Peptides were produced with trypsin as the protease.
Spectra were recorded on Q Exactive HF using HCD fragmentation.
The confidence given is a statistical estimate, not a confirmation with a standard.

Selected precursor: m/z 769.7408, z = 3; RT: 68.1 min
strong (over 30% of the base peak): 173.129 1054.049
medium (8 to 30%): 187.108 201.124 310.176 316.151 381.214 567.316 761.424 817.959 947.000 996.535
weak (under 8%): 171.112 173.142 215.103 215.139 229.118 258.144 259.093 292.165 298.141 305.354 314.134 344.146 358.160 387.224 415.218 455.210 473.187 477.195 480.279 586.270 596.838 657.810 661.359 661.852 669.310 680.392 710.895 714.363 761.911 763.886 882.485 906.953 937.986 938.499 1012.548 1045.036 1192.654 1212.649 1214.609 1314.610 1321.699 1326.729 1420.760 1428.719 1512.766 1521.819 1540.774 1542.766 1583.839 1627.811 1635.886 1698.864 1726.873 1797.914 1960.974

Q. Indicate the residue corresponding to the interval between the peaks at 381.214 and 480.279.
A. The interval measures 99.065 and matches valine (V), residue mass 99.068.

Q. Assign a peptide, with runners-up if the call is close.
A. TVDVEELTVEERNLLSVAYK
Confidence: confident

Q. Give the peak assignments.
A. y2 (310.176), y3 (381.214), y4 (480.279), y5 (567.316), y6 (680.392), y10 (1192.654), y10++ (596.838), y11 (1321.699), y11++ (661.359), y12 (1420.760), y12++ (710.895), y13 (1521.819), y13++ (761.424), y14++ (817.959), y15++ (882.485), y16++ (947.000), y17++ (996.535), y18++ (1054.049), b2 (201.124), b3 (316.151), b4 (415.218), b14 (1627.811), y2-H2O (292.165), y16-H2O++ (937.986), y16-NH3++ (938.499), y18-H2O++ (1045.036), b3-H2O (298.141), a2 (173.129), a4 (387.224), internal-VA (171.112), internal-SV (187.108), internal-VD (215.103), internal-LT (215.139), internal-VE (229.118), internal-SVA (258.144), internal-EE (259.093), internal-DVE (344.146), internal-VEE (358.160), internal-DVEE (473.187)

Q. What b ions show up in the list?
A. b2, b3, b4 and b14.

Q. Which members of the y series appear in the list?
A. y2, y3, y4, y5, y6, y10, y11, y12, y13, y14, y15, y16, y17 and y18.

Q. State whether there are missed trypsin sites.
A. Missed cleavage count: 1; located after R12.

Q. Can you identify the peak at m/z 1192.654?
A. The ion at m/z 1192.654 is y10, corresponding to the last 10 residues (ERNLLSVAYK), charge 1+.